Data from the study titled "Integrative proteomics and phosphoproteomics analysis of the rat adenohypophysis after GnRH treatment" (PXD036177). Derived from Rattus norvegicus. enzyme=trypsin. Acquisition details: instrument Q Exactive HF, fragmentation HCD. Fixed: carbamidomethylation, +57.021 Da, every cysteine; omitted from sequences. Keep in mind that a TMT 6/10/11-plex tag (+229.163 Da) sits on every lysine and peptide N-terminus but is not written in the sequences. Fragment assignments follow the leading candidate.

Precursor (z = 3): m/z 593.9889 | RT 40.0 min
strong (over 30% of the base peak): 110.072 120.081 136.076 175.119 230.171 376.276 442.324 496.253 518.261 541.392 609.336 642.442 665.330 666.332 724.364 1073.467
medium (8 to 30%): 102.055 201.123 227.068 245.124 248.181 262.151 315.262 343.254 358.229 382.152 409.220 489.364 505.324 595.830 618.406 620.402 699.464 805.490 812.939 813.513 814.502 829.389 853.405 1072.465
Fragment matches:
102.055 → immonium E
120.081 → immonium F
175.119 → y1
201.123 → int VT
230.171 → intact tag
245.124 → y2-NH3
262.151 → y2
315.262 → a1
343.254 → b1
409.220 → y3
442.324 → b2
496.253 → y4
541.392 → b3
609.336 → y5
642.442 → b4
699.464 → b5
724.364 → y6
813.513 → b6
853.405 → y7
Leading candidate: IVVTGNNEDISFSR
How sure: confident
Formula: C74[13C]4H127N20[15N]O26
Error: +4.7 ppm
Explained intensity: 54%
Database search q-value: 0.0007
Stretches of unproven order: none